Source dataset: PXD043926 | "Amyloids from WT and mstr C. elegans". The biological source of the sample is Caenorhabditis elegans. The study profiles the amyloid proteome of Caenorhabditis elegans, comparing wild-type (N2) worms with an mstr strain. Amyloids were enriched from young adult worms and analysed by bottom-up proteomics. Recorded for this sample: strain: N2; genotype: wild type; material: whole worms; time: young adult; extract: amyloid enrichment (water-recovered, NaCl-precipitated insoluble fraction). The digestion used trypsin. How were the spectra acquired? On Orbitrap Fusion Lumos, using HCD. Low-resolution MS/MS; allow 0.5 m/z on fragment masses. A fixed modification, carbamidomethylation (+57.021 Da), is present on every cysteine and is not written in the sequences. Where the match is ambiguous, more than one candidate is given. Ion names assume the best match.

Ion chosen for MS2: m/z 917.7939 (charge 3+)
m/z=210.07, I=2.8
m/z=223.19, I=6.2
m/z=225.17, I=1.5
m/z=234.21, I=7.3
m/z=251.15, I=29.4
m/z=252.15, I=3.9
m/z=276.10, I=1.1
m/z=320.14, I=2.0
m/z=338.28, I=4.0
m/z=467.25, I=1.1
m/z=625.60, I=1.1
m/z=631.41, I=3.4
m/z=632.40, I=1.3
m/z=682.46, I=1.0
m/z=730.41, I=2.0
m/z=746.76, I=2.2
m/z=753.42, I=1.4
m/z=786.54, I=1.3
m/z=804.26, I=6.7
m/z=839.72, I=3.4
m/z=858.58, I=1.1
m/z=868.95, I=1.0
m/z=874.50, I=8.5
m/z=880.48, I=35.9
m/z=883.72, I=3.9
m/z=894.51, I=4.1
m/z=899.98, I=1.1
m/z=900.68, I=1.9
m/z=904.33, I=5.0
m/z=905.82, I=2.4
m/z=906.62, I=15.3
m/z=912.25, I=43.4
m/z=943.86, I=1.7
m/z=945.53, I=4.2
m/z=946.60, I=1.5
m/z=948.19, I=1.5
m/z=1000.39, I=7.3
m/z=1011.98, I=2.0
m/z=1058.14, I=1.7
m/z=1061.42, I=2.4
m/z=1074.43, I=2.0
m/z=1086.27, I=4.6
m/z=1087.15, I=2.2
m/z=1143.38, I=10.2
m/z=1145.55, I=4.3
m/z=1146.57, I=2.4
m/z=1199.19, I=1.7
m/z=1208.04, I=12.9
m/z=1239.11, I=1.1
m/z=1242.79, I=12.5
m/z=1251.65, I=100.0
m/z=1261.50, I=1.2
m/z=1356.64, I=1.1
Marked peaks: y5 631.41 | y8 +SQV 945.53 | y9 +E 1074.43 | y10 +A 1145.55 | y17^2 1000.39 | y19^2 +GD 1086.27 | y20^2 +N 1143.38 | y21^2 +E 1208.04 | y23^3 +HS 880.48 | b2 +LH 251.15 | b3 +S 338.28 | b4 +E 467.25 | b15^2 839.72 | b3-H2O 320.14 | a2 223.19 | y23-H2O^3 or y23-NH3^3 874.50 | precursor-H2O^3 912.25 | y5 M+1 632.40 | y8 M+1 946.60 | y10 M+1 1146.57
Peptide call: LHSENGDLVRQLEDAESQVNQLTR
Assignment confidence: 99%
Mods: none; Intensity explained: 49%; Protein match: Myosin-4 (unc-54, P02566); Protein's organism: Caenorhabditis elegans; Observed mass: 2750.360 Da